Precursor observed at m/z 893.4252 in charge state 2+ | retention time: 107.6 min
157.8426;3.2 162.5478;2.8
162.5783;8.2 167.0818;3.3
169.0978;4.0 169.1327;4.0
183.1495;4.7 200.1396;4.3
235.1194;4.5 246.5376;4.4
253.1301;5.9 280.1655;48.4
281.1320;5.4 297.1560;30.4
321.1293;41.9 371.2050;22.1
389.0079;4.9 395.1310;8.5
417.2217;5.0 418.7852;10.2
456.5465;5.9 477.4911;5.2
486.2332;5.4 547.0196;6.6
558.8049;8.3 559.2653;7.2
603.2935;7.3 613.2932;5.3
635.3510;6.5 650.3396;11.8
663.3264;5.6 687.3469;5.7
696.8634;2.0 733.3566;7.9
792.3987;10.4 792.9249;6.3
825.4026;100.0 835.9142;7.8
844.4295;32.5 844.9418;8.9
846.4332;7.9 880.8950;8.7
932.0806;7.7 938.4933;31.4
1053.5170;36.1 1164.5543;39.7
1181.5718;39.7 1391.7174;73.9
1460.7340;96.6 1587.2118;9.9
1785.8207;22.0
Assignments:
  200.1396 a2
  297.1560 b3-98
  371.2050 y3
  395.1310 b3
  486.2332 y4
  635.3510 b6-98
  687.3469 y12-18^2
  825.4026 y7
  844.4295 precursor-98^2
  938.4933 y8
  1053.5170 y9
  1164.5543 y10-17
  1181.5718 y10
  1391.7174 y12
  1460.7340 y13-98
Best hit: NLS(ph)PLQDLPELDHSK - confident
Calculated mass: 1784.8346 Da; Mass error: +0.7 ppm; Stretches of unproven order: N1-S3, P4-L5, P9-L11, H13-K15

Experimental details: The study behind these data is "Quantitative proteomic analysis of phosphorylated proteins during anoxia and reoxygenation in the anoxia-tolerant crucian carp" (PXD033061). The sample comes from Carassius carassius. The sample: material: brain; extract: phosphopeptides (TiO2 enrichment). The peptides result from digestion with trypsin. Instrument: Q Exactive.